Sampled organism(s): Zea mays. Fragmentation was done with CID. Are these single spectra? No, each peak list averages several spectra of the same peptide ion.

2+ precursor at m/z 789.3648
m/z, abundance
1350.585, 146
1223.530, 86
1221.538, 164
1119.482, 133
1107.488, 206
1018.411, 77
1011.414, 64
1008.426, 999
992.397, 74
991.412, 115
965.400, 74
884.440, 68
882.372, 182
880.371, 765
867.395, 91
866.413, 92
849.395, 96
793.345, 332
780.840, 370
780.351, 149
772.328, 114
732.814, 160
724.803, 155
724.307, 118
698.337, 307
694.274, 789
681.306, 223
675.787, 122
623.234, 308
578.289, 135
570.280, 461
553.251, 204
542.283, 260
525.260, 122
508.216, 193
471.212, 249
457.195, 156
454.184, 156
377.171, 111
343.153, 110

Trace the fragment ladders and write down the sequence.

The precursor at m/z 789.3648, charge 2+, has a neutral mass of 1576.715 Da.

Stepping through the y ions from the C-terminus, beginning from water plus a proton (19.018):
y 377.171: +358.153 = unidentified residues
y 508.216: +131.045 = M
y 623.234: +115.018 = D
y 694.274: +71.040 = A
y 793.345: +99.071 = V
y 880.371: +87.026 = S
y 1008.426: +128.055 = Q
y 1107.488: +99.062 = V
y 1221.538: +114.050 = N
y 1350.585: +129.047 = E
Mass difference, last y ion to MH+: 227.14 = possibly A + R, or L/I + N, or Q + V (order not shown)

In the b series, reading runs from the N-terminus and begins at a proton (1.007):
b 471.212: +470.205 = unidentified residues
b 570.280: +99.068 = V
b 698.337: +128.057 = Q
b 884.440: +186.103 = possibly S + V (order not shown)

These steps get as far as {227.14}ENVQSVADM{358.153}, leaving the gaps open.

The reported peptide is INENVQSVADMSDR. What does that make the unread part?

227.14: IN, 227.127 by calculation
358.153: SDR, 358.160 by calculation
Its calculated mass is 1576.715 Da, and the precursor gives 1576.715.

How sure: confident
Fragment assignments: y3 +SDR 377.171, y4 +M 508.216, y5 +D 623.234, y6 +A 694.274, y7 +V 793.345, y8 +S 880.371, y9 +Q 1008.426, y10 +V 1107.488, y11 +N 1221.538, y12 +E 1350.585, y12^2 675.787, y13^2 +N 732.814, b4 471.212, b5 +V 570.280, b6 +Q 698.337, b8 +SV 884.440, y9-NH3 991.412, y13-NH3^2 724.307, b4-NH3 454.184, b5-NH3 553.251, b6-NH3 681.306, b8-H2O 866.413, b8-NH3 867.395, a5 542.283, precursor-H2O^2 780.351, precursor-NH3^2 780.840, internal ENV 343.153, internal NENV 457.195, y13-NH3^2 isotope 724.803